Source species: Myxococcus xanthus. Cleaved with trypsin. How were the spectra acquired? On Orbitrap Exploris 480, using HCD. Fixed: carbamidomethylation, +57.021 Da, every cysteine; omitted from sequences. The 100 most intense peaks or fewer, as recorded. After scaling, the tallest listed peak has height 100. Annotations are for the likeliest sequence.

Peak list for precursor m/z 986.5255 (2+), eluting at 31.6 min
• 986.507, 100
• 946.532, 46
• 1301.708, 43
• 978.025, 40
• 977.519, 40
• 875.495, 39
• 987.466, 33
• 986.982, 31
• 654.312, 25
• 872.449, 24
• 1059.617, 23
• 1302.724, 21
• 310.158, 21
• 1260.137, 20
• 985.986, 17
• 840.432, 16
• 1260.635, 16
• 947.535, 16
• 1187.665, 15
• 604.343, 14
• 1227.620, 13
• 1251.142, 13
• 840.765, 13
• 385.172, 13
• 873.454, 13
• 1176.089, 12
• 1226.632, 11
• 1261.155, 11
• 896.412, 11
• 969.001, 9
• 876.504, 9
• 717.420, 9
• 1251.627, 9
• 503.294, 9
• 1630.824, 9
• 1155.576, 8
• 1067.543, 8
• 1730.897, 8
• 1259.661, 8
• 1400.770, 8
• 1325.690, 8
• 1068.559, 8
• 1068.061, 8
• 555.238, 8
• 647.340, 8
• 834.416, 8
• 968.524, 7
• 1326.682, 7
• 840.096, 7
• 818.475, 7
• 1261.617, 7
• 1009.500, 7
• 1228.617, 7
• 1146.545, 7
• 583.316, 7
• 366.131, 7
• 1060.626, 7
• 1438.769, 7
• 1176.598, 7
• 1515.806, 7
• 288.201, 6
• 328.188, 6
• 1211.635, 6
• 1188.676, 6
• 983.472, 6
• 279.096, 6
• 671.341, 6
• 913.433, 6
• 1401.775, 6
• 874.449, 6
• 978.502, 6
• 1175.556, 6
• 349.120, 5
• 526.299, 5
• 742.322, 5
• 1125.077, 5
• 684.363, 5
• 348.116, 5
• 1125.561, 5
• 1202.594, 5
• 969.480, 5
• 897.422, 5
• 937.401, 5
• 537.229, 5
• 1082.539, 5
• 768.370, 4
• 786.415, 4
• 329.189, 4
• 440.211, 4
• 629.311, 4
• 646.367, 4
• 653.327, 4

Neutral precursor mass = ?
1971.036 Da, i.e. (m/z − 1.00728) × 2.

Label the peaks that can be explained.
288.201,y2
503.294,y4
604.343,y5
717.420,y6
818.475,y7
875.495,y8
946.532,y9
1059.617,y10
1187.665,y11
1301.708,y12
1400.770,y13
1730.897,y16
671.341,b6
913.433,b8
440.211,b4-H2O
555.238,b5-NH3
653.327,b6-H2O
654.312,b6-NH3
896.412,b8-NH3
1009.500,b9-NH3
977.519,precursor-H2O 2+
876.504,y8 isotope
897.422,b8-NH3 isotope
947.535,y9 isotope
978.025,precursor-H2O 2+ isotope
1060.626,y10 isotope
1188.676,y11 isotope
1401.775,y13 isotope

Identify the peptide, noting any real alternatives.
  QLTDNVNQLAGTLTSQLR, probability 99%

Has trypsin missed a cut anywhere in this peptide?
No missed cleavages.